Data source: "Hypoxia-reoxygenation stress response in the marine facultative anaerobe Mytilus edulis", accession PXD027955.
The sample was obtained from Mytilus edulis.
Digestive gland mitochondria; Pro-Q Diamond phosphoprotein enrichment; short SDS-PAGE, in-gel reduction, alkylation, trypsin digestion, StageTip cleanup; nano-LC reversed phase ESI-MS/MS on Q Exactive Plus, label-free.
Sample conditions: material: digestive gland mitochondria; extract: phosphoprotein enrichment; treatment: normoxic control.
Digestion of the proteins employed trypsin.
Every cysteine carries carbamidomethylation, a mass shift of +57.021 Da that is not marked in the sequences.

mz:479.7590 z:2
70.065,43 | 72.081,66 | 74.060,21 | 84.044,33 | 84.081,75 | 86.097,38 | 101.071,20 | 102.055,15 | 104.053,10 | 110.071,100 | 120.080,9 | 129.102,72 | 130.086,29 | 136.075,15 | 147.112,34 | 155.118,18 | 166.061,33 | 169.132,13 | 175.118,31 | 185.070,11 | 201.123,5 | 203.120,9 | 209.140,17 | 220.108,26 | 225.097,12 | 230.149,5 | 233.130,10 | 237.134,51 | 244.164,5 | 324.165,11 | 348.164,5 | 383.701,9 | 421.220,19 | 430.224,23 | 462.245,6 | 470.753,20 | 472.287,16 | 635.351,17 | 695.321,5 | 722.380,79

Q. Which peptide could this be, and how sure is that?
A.
1. VHSYPTVR (99%)

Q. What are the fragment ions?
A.
70.065,imm(P)
72.081,imm(V)
74.060,imm(T)
110.071,imm(H)
136.075,imm(Y)
175.118,y1
201.123,int. TV
209.140,a2
225.097,int. HS
237.134,b2
324.165,b3
383.701,b7-H2O^2
421.220,y7-H2O^2
430.224,y7^2
470.753,precursor-H2O^2
472.287,y4
635.351,y5
722.380,y6

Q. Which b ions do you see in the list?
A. b2 and b3.

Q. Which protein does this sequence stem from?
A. DnaJ homolog subfamily C member 10 (MEDL_29677, A0A8S3S284), residues 280 to 287.

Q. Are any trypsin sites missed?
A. No missed cleavages.

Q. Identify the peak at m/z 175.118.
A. The peak at m/z 175.118 belongs to y1, i.e. the last residue (R), charge 1+.